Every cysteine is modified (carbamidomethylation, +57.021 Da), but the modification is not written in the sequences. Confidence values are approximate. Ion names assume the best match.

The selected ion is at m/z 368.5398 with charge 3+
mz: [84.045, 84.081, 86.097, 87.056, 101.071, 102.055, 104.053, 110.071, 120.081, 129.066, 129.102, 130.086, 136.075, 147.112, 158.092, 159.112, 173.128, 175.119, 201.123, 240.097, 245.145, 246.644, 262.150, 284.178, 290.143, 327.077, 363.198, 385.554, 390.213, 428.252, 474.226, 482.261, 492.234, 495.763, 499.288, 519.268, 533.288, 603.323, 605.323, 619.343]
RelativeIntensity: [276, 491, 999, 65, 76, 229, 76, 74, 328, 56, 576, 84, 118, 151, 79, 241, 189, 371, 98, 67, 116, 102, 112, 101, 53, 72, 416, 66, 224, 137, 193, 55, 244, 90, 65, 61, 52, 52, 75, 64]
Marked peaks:
175.119,y1 +R
262.150,y2 +S
363.198,y3 +T
605.323,y5 +LE
495.763,y8++ +KEQ
499.288,b4
158.092,y1-NH3
474.226,y4-H2O
482.261,b4-NH3
84.045,E-H2O immonium
84.081,K-NH3 immonium
86.097,L/I immonium
101.071,Q immonium
102.055,E immonium
Leading candidate: LKEQLETSR, confident, 99%
Modifications: none | Calculated monoisotopic mass: 1102.5982 Da | Protein: Afadin- and alpha-actinin-binding protein (Ssx2ip, Q8VC66) | Location: 141-149 | Taxon: Mus musculus | Observed mass: 1102.598 Da

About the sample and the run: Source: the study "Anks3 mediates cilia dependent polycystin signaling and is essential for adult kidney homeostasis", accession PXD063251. The material is from Mus musculus. The study asks how Anks3 mediates cilia-dependent polycystin signaling in the kidney. Anks3 was immunoprecipitated from primary kidney cell cultures of an inducible Pkd1 conditional mouse line, with (Pkd1 knockout) or without (wild type) in vitro doxycycline induction, three mice each. The Anks3 interactors and phosphorylation changes were compared by label-free proteomics. Anti-Anks3 immunoprecipitation with Protein G magnetic beads; SDS-PAGE, 75 kDa band excised, in-gel reduction, alkylation and trypsin digestion; nanoACQUITY C18 nanoLC, Orbitrap HCD MS/MS, label-free quantitation, triplicate injections. The sample: strain: Pkd1 flox/flox; Pax8rtTA; TetOCre; material: primary kidney cell culture; extract: anti-Anks3 immunoprecipitate, 75 kDa gel band. For digestion, trypsin was used. Data were collected on Q Exactive Plus.